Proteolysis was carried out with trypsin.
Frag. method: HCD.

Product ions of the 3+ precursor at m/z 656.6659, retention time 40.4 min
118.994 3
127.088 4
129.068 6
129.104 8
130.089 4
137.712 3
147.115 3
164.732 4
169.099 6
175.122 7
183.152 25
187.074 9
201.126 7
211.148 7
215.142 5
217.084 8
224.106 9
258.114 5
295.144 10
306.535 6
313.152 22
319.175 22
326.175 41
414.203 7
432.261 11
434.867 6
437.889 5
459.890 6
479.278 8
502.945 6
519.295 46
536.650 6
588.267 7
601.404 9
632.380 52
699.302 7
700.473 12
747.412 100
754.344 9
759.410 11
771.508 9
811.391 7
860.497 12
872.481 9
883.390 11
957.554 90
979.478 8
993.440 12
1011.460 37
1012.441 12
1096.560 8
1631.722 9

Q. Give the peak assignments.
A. a2 = 127.088; int. AP = 169.099; y1 = 175.122; int. PL-CO = 183.152; int. GE = 187.074; int. LS = 201.126; int. PL = 211.148; b3-H2O = 224.106; int. EQ = 258.114; b4-H2O = 295.144; b4 = 313.152; y3 = 319.175; int. PLD = 326.175; y4 = 432.261; y9++ = 479.278; y5 = 519.295; y6 = 632.380; y7 = 747.412; b9 = 754.344; y8 = 860.497; b10 = 883.390; y9 = 957.554; b11-H2O = 993.440; b11 = 1011.460

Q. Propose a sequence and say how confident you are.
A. GPSAPASGEEQPLDLSIGSR
Match probability: 0.99

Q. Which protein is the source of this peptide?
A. Histone-lysine N-methyltransferase PRDM16 (PRDM16, Q9HAZ2), residues 791 to 810.